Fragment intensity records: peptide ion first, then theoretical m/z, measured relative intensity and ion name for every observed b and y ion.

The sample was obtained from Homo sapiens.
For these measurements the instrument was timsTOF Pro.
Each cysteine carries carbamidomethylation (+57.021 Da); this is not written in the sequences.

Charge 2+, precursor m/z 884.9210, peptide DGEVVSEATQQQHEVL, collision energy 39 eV
302.098: 0.363 [b3]
401.167: 1.000 [b4]
497.272: 0.159 [y4]
500.235: 0.932 [b5]
587.267: 0.287 [b6]
625.330: 0.705 [y5]
716.310: 0.283 [b7]
753.389: 0.649 [y6]
787.347: 0.709 [b8]
881.448: 0.291 [y7]
888.395: 0.163 [b9]
982.495: 0.398 [y8]
1016.453: 0.275 [b10]
1053.532: 0.498 [y9]
1144.512: 0.143 [b11]
1182.575: 0.223 [y10]
1269.607: 0.135 [y11]
1368.675: 0.116 [y12]

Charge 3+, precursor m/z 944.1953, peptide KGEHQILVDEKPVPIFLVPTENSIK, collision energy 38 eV
580.284: 0.511 [b5]
639.346: 0.740 [b11(2+)]
693.368: 0.626 [b6]
737.407: 0.779 [b13(2+)]
777.451: 1.000 [y14(2+)]
788.415: 0.550 [y7]
842.475: 0.168 [b15(2+)]
906.019: 0.947 [y16(2+)]
1020.547: 0.855 [b9]
1022.086: 0.908 [b18(2+)]
1473.806: 0.420 [b13]

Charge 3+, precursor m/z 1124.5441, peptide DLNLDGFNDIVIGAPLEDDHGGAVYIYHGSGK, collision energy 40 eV
229.118: 0.496 [b2]
343.161: 0.245 [b3]
456.245: 0.327 [b4]
571.272: 0.486 [b5]
628.294: 0.334 [b6]
648.310: 0.169 [y6]
673.336: 0.288 [y13(2+)]
761.394: 0.198 [y7]
775.362: 0.313 [b7]
788.363: 0.295 [y15(2+)]
889.405: 0.385 [b8]
924.457: 0.216 [y8]
957.953: 0.259 [y18(2+)]
993.471: 0.410 [y19(2+)]
1004.432: 0.317 [b9]
1021.982: 1.000 [y20(2+)]
1078.524: 0.266 [y21(2+)]
1128.058: 0.475 [y22(2+)]
1139.535: 0.281 [b22(2+)]
1184.600: 0.388 [y23(2+)]
1216.584: 0.288 [b11]
1299.135: 0.169 [y25(2+)]
1345.665: 0.259 [y13]
1386.690: 0.126 [b13]
1401.180: 0.227 [y27(2+)]
1460.692: 0.205 [y14]
1515.236: 0.795 [y29(2+)]

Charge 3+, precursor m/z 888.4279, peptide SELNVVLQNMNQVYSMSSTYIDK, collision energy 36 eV
444.209: 0.546 [b4]
472.723: 0.773 [y8(2+)]
543.277: 1.000 [b5]
597.771: 0.954 [y10(2+)]
639.335: 0.058 [y5]
642.346: 0.552 [b6]
726.367: 0.721 [y6]
755.430: 0.651 [b7]
768.356: 0.884 [y13(2+)]
813.399: 0.285 [y7]
883.488: 0.424 [b8]
890.898: 0.552 [y15(2+)]
944.439: 0.599 [y8]
954.927: 0.355 [y16(2+)]
997.531: 0.174 [b9]
1031.471: 0.279 [y9]
1061.003: 0.791 [y18(2+)]
1128.572: 0.518 [b10]
1194.535: 0.628 [y10]
1242.615: 0.378 [b11]
1370.673: 0.186 [b12]

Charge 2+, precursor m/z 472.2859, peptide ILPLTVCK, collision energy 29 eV
227.175: 0.202 [b2]
307.143: 0.380 [y2]
406.212: 0.287 [y3]
507.260: 1.000 [y4]
620.344: 0.074 [y5]
717.396: 0.415 [y6]
797.459: 0.124 [b7]
830.480: 0.178 [y7]

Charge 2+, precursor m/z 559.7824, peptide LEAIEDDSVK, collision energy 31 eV
243.134: 0.615 [b2]
246.181: 0.782 [y2]
314.171: 0.660 [b3]
427.255: 0.154 [b4]
448.240: 0.500 [y4]
563.267: 1.000 [y5]
692.310: 0.667 [y6]
805.394: 0.942 [y7]
876.431: 0.987 [y8]
1005.474: 0.539 [y9]

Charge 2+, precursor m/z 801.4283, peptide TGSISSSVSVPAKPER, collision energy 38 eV
246.108: 0.915 [b3]
401.214: 0.991 [y3]
446.225: 0.581 [b5]
529.309: 1.000 [y4]
697.399: 0.863 [y6]
796.468: 0.179 [y7]
883.500: 0.077 [y8]
982.568: 0.735 [y9]
1156.632: 0.282 [y11]

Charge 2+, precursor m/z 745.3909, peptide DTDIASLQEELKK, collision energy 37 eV
275.208: 0.618 [y2]
332.109: 0.504 [b3]
388.292: 0.332 [y3]
445.193: 1.000 [b4]
517.334: 0.418 [y4]
646.377: 0.354 [y5]
716.346: 0.418 [b7]
774.436: 0.241 [y6]
887.520: 0.414 [y7]
974.552: 0.441 [y8]
1045.589: 0.527 [y9]
1102.490: 0.232 [b10]
1273.700: 0.286 [y11]